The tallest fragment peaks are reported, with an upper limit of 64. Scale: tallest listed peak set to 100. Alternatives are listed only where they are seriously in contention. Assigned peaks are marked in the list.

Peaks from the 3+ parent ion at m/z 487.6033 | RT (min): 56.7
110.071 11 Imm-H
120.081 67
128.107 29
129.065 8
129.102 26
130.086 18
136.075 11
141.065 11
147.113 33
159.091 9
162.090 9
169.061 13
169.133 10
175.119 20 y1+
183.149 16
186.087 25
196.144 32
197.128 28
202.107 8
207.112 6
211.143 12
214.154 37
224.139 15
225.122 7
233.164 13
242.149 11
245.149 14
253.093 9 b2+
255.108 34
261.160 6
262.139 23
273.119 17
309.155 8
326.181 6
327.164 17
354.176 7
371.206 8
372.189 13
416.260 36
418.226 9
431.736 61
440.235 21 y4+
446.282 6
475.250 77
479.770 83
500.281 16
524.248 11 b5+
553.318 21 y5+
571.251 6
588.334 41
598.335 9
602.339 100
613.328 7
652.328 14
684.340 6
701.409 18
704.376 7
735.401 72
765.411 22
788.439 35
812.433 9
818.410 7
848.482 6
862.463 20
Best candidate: DHSLAIGTIIGHAR, 0.50 / other, 0.50
Observed mass: 1459.788 Da

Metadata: organism=Mus musculus. Recorded for this sample: strain: C57BL/6; material: jejunum enterocytes. The protein sample was treated with trypsin for digestion. Tandem mass spectra were obtained by HCD.